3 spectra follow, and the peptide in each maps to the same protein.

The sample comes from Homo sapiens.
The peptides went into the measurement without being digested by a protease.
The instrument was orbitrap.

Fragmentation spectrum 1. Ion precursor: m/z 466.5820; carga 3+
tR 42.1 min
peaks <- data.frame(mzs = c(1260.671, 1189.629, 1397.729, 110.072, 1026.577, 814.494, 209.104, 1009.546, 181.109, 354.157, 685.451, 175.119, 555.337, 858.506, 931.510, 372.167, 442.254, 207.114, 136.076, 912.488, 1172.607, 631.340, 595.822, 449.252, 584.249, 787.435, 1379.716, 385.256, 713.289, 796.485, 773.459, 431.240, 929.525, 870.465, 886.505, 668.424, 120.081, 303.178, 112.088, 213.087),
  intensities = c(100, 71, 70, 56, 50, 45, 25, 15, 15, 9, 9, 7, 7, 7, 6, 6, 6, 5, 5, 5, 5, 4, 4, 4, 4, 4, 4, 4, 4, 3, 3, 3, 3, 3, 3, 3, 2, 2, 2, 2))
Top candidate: HAYPDELIRQR
Certainty: very high, 99%
Peak annotations: 110.072 = Imm-H; 112.088 = Imm-R-NH3; 136.076 = Imm-Y; 175.119 = y1; 181.109 = a2; 209.104 = b2; 213.087 = internal PD; 303.178 = y2; 354.157 = b3-H2O; 372.167 = b3; 442.254 = y3-NH3; 555.337 = y4-NH3; 584.249 = b5; 668.424 = y5-NH3; 685.451 = y5; 713.289 = b6; 796.485 = y6-H2O; 814.494 = y6; 912.488 = y7-NH3; 929.525 = y7; 1009.546 = y8-NH3; 1026.577 = y8; 1172.607 = y9-NH3; 1189.629 = y9; 1260.671 = y10; 1397.729 = parent

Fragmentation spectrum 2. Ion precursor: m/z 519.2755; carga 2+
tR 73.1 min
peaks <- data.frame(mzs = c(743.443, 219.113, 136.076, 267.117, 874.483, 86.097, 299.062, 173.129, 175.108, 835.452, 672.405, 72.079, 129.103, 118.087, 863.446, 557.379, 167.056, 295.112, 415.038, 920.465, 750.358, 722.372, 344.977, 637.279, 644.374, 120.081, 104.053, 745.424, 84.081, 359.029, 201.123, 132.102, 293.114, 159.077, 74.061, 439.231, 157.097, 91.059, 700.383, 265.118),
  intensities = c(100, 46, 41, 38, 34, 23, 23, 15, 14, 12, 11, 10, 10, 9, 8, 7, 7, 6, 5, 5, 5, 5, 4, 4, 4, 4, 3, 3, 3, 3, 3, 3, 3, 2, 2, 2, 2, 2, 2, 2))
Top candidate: YMADRLLGV
Certainty: very high, 99%
Peak annotations: 72.079 = Imm-V; 86.097 = Imm-L/I; 104.053 = Imm-M; 118.087 = y1; 136.076 = Imm-Y; 157.097 = y2-H2O; 175.108 = y2; 267.117 = a2; 295.112 = b2; 557.379 = y5; 637.279 = b5; 672.405 = y6; 743.443 = y7; 750.358 = b6; 835.452 = a7; 863.446 = b7; 874.483 = y8; 920.465 = b8

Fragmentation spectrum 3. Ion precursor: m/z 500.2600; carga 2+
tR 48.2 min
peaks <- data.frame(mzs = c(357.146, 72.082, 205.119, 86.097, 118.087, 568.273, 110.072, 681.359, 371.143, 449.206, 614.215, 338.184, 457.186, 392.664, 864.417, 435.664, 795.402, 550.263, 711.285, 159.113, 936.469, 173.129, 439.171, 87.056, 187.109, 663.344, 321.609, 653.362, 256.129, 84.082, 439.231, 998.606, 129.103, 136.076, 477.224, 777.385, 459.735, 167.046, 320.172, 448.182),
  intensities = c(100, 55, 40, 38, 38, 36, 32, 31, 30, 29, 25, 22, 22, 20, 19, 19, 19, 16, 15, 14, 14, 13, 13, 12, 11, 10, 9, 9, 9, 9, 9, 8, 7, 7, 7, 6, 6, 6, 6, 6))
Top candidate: SLHTELNSV
Certainty: very high, 99%
Peak annotations: 72.082 = Imm-V; 86.097 = Imm-L/I; 87.056 = Imm-N; 110.072 = Imm-H; 118.087 = y1; 173.129 = a2; 187.109 = y2-H2O; 205.119 = y2; 320.172 = b3-H2O; 338.184 = b3; 439.231 = b4; 550.263 = b5-H2O; 568.273 = b5; 653.362 = a6; 663.344 = b6-H2O; 681.359 = b6; 777.385 = b7-H2O; 795.402 = b7; 864.417 = b8-H2O

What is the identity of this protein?
Cullin-7 (CUL7, Q14999).